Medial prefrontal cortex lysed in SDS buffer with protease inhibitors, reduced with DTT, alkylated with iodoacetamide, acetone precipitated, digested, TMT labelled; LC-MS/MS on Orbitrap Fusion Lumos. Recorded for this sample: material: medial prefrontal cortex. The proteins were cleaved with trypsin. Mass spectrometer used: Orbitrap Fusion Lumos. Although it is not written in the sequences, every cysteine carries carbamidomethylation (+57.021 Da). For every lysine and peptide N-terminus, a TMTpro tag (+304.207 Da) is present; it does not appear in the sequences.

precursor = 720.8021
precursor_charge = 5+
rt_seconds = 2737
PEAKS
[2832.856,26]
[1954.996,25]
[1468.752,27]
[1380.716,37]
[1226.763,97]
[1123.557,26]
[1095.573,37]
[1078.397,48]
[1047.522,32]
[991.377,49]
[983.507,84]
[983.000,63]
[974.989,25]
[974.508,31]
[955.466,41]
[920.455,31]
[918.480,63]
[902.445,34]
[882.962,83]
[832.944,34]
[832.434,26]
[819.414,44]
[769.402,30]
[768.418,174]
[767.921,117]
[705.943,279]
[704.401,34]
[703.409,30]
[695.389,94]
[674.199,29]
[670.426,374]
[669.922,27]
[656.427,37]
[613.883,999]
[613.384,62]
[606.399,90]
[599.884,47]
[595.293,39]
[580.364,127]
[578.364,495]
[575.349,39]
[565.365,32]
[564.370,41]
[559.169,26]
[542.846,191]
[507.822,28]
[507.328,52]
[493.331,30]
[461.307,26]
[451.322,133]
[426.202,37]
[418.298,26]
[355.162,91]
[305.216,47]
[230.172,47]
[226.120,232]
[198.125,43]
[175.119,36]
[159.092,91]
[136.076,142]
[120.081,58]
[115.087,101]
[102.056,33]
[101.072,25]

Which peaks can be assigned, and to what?
101.072  imm. Q
102.056  imm. E
159.092  imm. W
198.125  int. PQ-CO
226.120  int. PQ
305.216  tag ion
355.162  int. PQE
426.202  int. APQE
451.322  y1
507.328  b7 2+
542.846  b8 2+
578.364  b9 2+
580.364  y2
613.883  b10 2+
670.426  b11 2+
695.389  y3
705.943  b12 2+
767.921  y10 2+
768.418  y10 2+ iso1
832.434  y11 2+
882.962  y12 2+
918.480  y13 2+
983.000  y14 2+
983.507  y14 2+ iso1
1226.763  b10

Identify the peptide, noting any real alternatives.
VRPGSVLAAALAPQEATEPVRDVSWDEK (high)